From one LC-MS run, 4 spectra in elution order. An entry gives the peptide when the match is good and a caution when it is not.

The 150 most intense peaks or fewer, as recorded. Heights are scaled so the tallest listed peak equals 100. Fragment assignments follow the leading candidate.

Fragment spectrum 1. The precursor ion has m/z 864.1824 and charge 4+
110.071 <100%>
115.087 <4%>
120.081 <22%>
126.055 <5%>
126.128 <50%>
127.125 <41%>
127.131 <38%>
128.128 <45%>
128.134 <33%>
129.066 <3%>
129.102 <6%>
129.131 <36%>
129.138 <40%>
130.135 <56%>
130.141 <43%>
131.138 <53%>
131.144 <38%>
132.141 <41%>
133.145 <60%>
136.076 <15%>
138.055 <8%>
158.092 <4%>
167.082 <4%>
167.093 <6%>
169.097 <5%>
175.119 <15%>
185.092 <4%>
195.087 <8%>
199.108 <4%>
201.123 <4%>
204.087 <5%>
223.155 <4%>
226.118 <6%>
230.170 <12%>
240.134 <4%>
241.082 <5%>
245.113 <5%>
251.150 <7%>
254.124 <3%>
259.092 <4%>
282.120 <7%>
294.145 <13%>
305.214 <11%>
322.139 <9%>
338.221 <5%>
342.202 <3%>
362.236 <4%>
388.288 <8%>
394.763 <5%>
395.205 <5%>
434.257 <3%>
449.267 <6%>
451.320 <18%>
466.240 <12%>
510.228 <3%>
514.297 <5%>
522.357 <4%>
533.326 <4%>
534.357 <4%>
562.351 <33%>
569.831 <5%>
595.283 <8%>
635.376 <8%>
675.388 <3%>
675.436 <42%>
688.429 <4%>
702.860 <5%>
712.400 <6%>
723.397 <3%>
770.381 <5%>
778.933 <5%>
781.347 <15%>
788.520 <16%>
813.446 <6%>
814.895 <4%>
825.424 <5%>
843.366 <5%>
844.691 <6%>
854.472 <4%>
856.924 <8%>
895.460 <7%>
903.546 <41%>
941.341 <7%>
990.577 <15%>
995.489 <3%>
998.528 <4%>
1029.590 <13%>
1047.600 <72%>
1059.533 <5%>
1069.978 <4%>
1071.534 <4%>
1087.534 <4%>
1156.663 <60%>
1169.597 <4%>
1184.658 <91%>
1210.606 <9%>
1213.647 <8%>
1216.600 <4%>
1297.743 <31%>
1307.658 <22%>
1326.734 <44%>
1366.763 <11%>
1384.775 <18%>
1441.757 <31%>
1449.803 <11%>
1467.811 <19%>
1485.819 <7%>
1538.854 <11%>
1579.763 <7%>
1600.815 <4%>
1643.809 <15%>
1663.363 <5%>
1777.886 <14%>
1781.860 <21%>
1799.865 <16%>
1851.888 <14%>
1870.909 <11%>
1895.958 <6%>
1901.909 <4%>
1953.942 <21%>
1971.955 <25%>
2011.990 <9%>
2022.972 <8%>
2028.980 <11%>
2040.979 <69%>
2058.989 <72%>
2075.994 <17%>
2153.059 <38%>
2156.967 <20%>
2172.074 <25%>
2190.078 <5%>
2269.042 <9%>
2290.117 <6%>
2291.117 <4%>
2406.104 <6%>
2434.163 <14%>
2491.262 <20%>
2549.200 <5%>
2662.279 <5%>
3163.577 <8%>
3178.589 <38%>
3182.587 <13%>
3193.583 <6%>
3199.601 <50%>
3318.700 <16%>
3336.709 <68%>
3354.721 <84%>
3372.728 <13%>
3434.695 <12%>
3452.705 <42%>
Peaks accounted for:
  175.119 y1 +R
  466.240 y4 +GSF
  595.283 y5 +E
  781.347 y7 +GE
  1213.647 y8 +K[TMTpro]
  1326.734 y9 +L
  1441.757 y10 +D
  1643.809 y12 +SD
  2156.967 y17
  362.236 b1 +[TMTpro]-G
  449.267 b2 +S
  562.351 b3 +I
  675.436 b4 +I
  788.520 b5 +L
  903.546 b6 +D
  990.577 b7 +S
  1047.600 b8 +G
  1184.658 b9 +H
  1297.743 b10 +L
  1384.775 b11 +S
  1485.819 b12 +T
  778.933 b13²⁺ +A
  158.092 y1-NH3
  770.381 y11-NH3²⁺
  856.924 y13-H3PO4²⁺
  1799.865 y14-H3PO4
  1870.909 y15-H3PO4
  1971.955 y16-H3PO4
  2058.989 y17-H3PO4
  1069.978 y17-H2O²⁺
  2172.074 y18-H3PO4
  1029.590 b8-H2O
  1366.763 b11-H2O
  1467.811 b12-H2O
  1538.854 b13-H2O
  813.446 b14-H2O²⁺
  534.357 a3
  1156.663 a9
  167.093 int. GH-CO
  195.087 int. GH
  201.123 int. SI
  223.155 int. HL-CO
  241.082 int. EE-H2O
  251.150 int. HL
  259.092 int. EE
  282.120 int. SGH
  342.202 int. ILD
  395.205 int. SGHL
  110.071 imm(H)
  120.081 imm(F)
  305.214 cleaved tag
  126.128 tag reporter
  127.125 tag reporter
  127.131 tag reporter
  128.128 tag reporter
  128.134 tag reporter
  129.131 tag reporter
  129.138 tag reporter
  130.135 tag reporter
  130.141 tag reporter
  131.138 tag reporter
  131.144 tag reporter
  132.141 tag reporter
  133.145 tag reporter
ID: [TMTpro]-GSIILDSGHLSTASS[Phospho]SDDLK[TMTpro]GEEGSFR - favoured or [TMTpro]-GSIILDSGHLSTAS[Phospho]SSDDLK[TMTpro]GEEGSFR - outside chance or [TMTpro]-GSIILDSGHLSTASSS[Phospho]DDLK[TMTpro]GEEGSFR - outside chance
These differ only in where the modification sits.

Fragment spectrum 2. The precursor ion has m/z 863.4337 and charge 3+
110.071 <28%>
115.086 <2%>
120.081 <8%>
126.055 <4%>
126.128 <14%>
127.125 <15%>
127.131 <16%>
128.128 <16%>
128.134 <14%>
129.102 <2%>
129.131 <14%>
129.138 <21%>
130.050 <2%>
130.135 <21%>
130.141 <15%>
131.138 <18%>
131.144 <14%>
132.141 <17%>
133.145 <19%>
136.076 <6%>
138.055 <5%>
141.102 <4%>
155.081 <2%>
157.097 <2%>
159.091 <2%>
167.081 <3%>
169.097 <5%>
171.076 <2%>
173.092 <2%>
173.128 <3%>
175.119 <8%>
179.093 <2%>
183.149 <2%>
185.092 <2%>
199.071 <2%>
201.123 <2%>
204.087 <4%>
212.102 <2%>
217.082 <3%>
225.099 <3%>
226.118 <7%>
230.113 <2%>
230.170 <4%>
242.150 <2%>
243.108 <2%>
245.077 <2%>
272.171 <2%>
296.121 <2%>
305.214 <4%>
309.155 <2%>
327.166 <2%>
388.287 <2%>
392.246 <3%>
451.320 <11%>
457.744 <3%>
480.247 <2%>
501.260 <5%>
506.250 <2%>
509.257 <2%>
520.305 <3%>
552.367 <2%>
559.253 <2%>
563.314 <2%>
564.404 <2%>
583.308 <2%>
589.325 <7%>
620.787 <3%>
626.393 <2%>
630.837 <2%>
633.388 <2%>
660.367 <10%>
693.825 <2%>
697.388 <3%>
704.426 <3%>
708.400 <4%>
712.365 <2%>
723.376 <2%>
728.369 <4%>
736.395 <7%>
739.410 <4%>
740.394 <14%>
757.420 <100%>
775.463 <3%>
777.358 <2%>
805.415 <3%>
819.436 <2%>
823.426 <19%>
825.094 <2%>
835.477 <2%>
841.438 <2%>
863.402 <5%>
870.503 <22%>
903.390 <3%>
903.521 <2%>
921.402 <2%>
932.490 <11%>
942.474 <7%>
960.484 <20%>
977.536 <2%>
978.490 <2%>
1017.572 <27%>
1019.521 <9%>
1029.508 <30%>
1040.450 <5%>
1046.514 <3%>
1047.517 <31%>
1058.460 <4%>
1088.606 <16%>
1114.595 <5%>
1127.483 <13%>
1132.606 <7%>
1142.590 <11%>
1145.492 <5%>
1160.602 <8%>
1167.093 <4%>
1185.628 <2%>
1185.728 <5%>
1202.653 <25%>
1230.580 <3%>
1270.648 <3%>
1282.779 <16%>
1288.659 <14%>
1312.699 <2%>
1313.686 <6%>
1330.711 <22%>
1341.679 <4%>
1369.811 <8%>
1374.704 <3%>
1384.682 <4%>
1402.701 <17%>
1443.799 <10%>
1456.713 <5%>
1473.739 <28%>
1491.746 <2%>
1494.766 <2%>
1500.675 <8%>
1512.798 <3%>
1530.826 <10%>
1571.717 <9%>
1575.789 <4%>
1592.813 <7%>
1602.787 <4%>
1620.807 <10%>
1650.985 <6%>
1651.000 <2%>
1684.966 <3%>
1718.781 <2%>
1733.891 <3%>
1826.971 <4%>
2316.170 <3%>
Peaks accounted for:
  175.119 y1 +R
  563.314 y5
  660.367 y6 +P
  757.420 y7 +P
  870.503 y8 +L
  1017.572 y9 +F
  1088.606 y10 +A
  1202.653 y11 +N
  1330.711 y12 +Q
  1443.799 y13 +I
  1530.826 y14 +S
  392.246 b1 +[TMTpro]-S
  520.305 b2 +Q
  921.402 b5 +S[Phospho]FS
  1058.460 b6 +H
  1145.492 b7 +S
  693.825 b9²⁺ +IQ
  1500.675 b10 +N
  1571.717 b11 +A
  1718.781 b12 +F
  739.410 y7-H2O
  740.394 y7-NH3
  1185.628 y11-NH3
  1312.699 y12-H2O
  1313.686 y12-NH3
  589.325 b3-H3PO4
  736.395 b4-H3PO4
  823.426 b5-H3PO4
  903.390 b5-H2O
  960.484 b6-H3PO4
  1040.450 b6-H2O
  1047.517 b7-H3PO4
  1127.483 b7-H2O
  1160.602 b8-H3PO4
  620.787 b8-H2O²⁺
  1288.659 b9-H3PO4
  1402.701 b10-H3PO4
  1473.739 b11-H3PO4
  777.358 b11-H2O²⁺
  1620.807 b12-H3PO4
  1733.891 b13-H3PO4
  157.097 int. PS-CO
  167.081 int. PS-H2O
  173.128 int. SI-CO
  185.092 int. PS
  201.123 int. SI
  225.099 int. SH
  242.150 int. IQ
  243.108 int. QN
  583.308 int. PPSSIT
  110.071 imm(H)
  120.081 imm(F)
  305.214 cleaved tag
  126.128 tag reporter
  127.125 tag reporter
  127.131 tag reporter
  128.128 tag reporter
  128.134 tag reporter
  129.131 tag reporter
  129.138 tag reporter
  130.135 tag reporter
  130.141 tag reporter
  131.138 tag reporter
  131.144 tag reporter
  132.141 tag reporter
  133.145 tag reporter
ID: [TMTpro]-SQS[Phospho]FSHSIQNAFLPPSSITR - secure

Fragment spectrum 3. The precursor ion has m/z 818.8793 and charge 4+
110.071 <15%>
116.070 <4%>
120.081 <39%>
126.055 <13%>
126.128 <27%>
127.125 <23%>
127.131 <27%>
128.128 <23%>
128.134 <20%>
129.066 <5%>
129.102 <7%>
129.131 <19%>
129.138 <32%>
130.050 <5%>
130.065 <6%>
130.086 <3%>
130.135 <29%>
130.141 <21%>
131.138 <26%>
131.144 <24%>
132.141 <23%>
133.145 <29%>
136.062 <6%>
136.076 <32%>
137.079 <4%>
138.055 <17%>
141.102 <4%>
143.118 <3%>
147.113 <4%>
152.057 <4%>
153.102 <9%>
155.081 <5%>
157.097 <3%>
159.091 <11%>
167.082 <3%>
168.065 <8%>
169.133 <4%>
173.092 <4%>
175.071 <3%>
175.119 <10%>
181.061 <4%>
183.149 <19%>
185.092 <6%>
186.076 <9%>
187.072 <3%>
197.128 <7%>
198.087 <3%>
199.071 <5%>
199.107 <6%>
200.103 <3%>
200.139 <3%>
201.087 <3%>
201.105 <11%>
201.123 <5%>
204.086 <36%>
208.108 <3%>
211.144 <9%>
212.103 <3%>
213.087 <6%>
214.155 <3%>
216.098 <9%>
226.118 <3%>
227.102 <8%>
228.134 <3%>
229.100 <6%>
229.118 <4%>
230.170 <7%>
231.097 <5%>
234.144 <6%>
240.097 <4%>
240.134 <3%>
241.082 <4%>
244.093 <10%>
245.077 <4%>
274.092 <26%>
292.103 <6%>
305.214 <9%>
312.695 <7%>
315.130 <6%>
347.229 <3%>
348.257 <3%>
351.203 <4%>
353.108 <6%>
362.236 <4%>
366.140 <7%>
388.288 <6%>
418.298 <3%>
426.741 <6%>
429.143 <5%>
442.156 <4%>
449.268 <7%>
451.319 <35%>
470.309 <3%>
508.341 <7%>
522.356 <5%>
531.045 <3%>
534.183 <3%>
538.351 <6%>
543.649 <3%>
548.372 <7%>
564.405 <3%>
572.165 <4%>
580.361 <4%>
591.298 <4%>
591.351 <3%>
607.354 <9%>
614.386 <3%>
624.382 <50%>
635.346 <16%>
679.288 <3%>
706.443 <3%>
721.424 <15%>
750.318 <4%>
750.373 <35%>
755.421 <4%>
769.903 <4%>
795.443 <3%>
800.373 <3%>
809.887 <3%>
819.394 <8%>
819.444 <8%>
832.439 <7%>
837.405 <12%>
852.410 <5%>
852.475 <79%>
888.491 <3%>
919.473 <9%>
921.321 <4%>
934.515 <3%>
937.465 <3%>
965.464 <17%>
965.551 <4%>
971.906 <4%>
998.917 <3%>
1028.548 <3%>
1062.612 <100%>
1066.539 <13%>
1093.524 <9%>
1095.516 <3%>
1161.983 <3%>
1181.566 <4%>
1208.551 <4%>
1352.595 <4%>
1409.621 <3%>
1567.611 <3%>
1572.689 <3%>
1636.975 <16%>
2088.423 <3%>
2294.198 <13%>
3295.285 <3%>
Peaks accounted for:
  175.119 y1 +R
  470.309 y4 +PVV
  624.382 y6 +PG
  312.695 y6²⁺
  755.421 y7 +M
  852.475 y8 +P
  426.741 y8²⁺
  965.551 y9 +L
  1062.612 y10 +P
  362.236 b1 +[TMTpro]-G
  449.268 b2 +S
  635.346 b3 +W
  750.373 b4 +D
  837.405 b5 +S
  965.464 b6 +Q
  1093.524 b7 +Q
  1208.551 b8 +D
  1352.595 b10 +GS
  1409.621 b11 +G
  1572.689 b12 +Y
  607.354 a3
  937.465 a6
  129.066 int. GA
  155.081 int. PG
  169.133 int. VP-CO
  183.149 int. PL-CO
  197.128 int. VP
  198.087 int. SQ-H2O
  201.105 int. PM-CO
  211.144 int. PL
  216.098 int. SQ
  228.134 int. GAV
  229.100 int. PM
  244.093 int. QD
  351.203 int. PGPV
  136.076 imm(Y)
  159.091 imm(W)
  305.214 cleaved tag
  126.128 tag reporter
  127.125 tag reporter
  127.131 tag reporter
  128.128 tag reporter
  128.134 tag reporter
  129.131 tag reporter
  129.138 tag reporter
  130.135 tag reporter
  130.141 tag reporter
  131.138 tag reporter
  131.144 tag reporter
  132.141 tag reporter
  133.145 tag reporter
  137.079 imm(Y) 13C
ID: [TMTpro]-GSWDSQQDGSGYES[Phospho]DGAVPLPMPGPVVR - uncertain or [TMTpro]-GSWDSQQDGSGY[Phospho]ESDGAVPLPMPGPVVR - uncertain
These differ only in where the modification sits.

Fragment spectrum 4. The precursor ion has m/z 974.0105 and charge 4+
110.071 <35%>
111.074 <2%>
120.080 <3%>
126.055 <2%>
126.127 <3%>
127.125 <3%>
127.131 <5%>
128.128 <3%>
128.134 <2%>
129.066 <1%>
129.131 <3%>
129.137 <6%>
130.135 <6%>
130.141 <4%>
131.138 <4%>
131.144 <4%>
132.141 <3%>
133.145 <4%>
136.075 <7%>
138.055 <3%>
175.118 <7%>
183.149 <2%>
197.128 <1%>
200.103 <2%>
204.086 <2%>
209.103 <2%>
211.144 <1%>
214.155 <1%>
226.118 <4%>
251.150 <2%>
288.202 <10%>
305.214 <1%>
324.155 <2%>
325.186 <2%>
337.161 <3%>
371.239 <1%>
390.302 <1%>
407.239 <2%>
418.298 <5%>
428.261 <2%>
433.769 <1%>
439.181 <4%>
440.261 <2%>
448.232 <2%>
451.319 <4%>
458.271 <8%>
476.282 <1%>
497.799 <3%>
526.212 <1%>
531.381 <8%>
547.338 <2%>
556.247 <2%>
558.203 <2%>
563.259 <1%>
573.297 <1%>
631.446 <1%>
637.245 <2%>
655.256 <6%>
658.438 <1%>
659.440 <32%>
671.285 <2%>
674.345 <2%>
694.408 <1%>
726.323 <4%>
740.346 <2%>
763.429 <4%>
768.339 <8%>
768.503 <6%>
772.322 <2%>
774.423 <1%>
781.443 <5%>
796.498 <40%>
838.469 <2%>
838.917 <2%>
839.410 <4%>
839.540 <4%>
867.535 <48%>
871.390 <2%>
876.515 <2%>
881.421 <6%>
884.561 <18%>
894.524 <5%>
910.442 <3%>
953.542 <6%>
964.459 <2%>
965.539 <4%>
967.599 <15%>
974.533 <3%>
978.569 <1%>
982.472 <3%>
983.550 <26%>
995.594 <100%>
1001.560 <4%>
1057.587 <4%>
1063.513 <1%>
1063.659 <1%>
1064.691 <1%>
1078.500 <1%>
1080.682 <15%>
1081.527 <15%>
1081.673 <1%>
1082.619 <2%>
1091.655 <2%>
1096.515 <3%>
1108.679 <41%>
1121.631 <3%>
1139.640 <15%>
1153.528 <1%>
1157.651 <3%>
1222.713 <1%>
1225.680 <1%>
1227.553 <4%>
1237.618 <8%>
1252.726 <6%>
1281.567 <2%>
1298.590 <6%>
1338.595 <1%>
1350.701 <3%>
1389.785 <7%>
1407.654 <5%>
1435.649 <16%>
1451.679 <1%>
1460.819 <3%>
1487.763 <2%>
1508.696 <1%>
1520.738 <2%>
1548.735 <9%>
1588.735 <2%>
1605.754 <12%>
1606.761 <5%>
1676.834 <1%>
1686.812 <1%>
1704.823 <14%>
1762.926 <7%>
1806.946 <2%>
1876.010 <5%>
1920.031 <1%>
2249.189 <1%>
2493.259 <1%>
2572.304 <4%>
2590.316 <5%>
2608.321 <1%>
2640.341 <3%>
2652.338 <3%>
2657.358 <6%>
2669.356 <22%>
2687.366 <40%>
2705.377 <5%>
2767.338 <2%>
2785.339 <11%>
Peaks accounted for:
  175.118 y1 +R
  288.202 y2 +L
  556.247 y4 +S[Phospho]T
  772.322 y6 +TD
  871.390 y7 +V
  1081.527 y9 +PI
  1237.618 y11 +GV
  1350.701 y12 +L
  1487.763 y13 +H
  2785.339 y25
  418.298 b1 +[TMTpro]-L
  531.381 b2 +I
  659.440 b3 +Q
  796.498 b4 +H
  867.535 b5 +A
  995.594 b6 +Q
  1108.679 b7 +I
  1762.926 b13
  1876.010 b14 +I
  371.239 y3-H2O
  458.271 y4-H3PO4
  573.297 y5-H3PO4
  674.345 y6-H3PO4
  983.550 y9-H3PO4
  1063.513 y9-H2O
  1082.619 y10-H3PO4
  1139.640 y11-H3PO4
  1252.726 y12-H3PO4
  1389.785 y13-H3PO4
  1460.819 y14-H3PO4
  1806.946 y17-H3PO4
  1920.031 y18-H3PO4
  2249.189 y21-H3PO4
  2493.259 y23-H3PO4
  2590.316 y24-H3PO4
  2687.366 y25-H3PO4
  2767.338 y25-H2O
  978.569 b6-NH3
  1091.655 b7-NH3
  390.302 a1
  631.446 a3
  768.503 a4
  839.540 a5
  967.599 a6
  1080.682 a7
  183.149 int. IP-CO
  197.128 int. VP
  200.103 int. AQ
  209.103 int. HA
  211.144 int. IP
  251.150 int. HL
  324.155 int. PPE
  337.161 int. QHA
  407.239 int. HLGV
  439.181 int. PPED
  526.212 int. PPEDS
  558.203 int. PEDSE
  655.256 int. PPEDSE
  671.285 int. PEDSEI
  110.071 imm(H)
  305.214 cleaved tag
  126.127 tag reporter
  127.125 tag reporter
  127.131 tag reporter
  128.128 tag reporter
  128.134 tag reporter
  129.131 tag reporter
  129.137 tag reporter
  130.135 tag reporter
  130.141 tag reporter
  131.138 tag reporter
  131.144 tag reporter
  132.141 tag reporter
  133.145 tag reporter
  111.074 imm(H) 13C
ID: [TMTpro]-LIQHAQIPPEDSEIITNMAHLGVPIVTDS[Phospho]TLR - favoured or [TMTpro]-LIQHAQIPPEDSEIITNMAHLGVPIVTDST[Phospho]LR - outside chance
These differ only in where the modification sits.

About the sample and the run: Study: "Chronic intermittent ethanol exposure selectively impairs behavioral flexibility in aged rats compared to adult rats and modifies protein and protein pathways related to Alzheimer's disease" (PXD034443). The sample material stems from Rattus norvegicus. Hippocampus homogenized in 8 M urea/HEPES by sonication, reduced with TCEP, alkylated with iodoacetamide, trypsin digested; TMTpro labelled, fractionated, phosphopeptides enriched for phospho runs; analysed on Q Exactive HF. Protein cleavage by trypsin. Analysis was carried out on Q Exactive HF.